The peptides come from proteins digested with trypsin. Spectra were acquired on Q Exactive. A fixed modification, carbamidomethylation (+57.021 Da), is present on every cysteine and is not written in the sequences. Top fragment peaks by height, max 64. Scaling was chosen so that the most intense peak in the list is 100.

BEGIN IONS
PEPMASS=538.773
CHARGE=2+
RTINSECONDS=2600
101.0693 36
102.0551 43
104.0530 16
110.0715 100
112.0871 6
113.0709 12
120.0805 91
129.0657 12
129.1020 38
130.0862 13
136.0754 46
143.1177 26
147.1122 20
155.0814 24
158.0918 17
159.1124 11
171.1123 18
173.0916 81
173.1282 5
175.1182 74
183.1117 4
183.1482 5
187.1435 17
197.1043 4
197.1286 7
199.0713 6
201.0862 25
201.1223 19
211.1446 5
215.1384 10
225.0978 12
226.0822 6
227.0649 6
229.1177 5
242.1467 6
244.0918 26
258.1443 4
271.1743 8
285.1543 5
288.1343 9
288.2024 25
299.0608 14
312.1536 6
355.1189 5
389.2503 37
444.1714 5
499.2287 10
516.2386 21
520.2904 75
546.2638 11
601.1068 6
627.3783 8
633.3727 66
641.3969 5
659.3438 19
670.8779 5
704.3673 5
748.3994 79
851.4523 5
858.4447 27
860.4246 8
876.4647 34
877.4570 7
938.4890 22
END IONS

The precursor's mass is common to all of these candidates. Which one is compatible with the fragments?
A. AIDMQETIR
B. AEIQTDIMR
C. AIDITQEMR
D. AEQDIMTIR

D, namely AEQDIMTIR.

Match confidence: 99%
Interpreted peaks: 101.0693 [immonium Q] | 102.0551 [immonium E] | 104.0530 [immonium M] | 112.0871 [immonium R-NH3] | 158.0918 [y1-NH3] | 173.0916 [a2] | 175.1182 [y1] | 187.1435 [TI-CO internal] | 197.1286 [TI-H2O internal] | 201.0862 [b2] | 201.1223 [DI-CO internal] | 215.1384 [TI internal] | 229.1177 [DI internal] | 244.0918 [QD internal] | 271.1743 [y2-NH3] | 288.2024 [y2] | 389.2503 [y3] | 444.1714 [b4] | 520.2904 [y4] | 633.3727 [y5] | 748.3994 [y6] | 858.4447 [y7-H2O] | 876.4647 [y7]